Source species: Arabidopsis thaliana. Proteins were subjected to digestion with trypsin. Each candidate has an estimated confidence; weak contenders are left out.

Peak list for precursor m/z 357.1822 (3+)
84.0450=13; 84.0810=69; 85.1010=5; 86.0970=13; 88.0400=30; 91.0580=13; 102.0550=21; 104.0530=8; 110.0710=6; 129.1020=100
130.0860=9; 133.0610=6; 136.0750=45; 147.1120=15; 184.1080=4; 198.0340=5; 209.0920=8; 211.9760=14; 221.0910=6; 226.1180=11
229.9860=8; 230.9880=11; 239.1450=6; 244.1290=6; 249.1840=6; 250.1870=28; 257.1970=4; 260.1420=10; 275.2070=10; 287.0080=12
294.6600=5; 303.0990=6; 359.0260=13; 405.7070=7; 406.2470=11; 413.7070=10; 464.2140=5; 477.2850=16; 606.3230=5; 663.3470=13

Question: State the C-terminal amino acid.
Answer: Lysine, K.

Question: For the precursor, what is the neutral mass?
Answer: 1068.525 Da, which is the difference m/z − 1.00728 multiplied by 3.

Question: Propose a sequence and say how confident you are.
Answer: DKYGEAMKK
Confidence: 99%

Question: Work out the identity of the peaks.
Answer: 84.0450: imm. E-H2O | 84.0810: imm. K-NH3 | 88.0400: a1 | 102.0550: imm. E | 104.0530: imm. M | 129.1020: y1-H2O | 130.0860: y1-NH3 | 136.0750: imm. Y | 147.1120: y1 | 226.1180: b2-H2O | 239.1450: y4++ | 244.1290: b2 | 257.1970: y2-H2O | 275.2070: y2 | 294.6600: y5-H2O++ | 406.2470: y3 | 413.7070: y7++ | 464.2140: b4 | 477.2850: y4 | 606.3230: y5 | 663.3470: y6

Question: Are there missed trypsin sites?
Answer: Yes: after K2 and K8 (2 in all).

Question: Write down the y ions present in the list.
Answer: y1, y2, y3, y4, y5, y6 and y7.

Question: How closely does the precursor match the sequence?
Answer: Since the calculated m/z is 357.1831, the error works out to -2.4 ppm.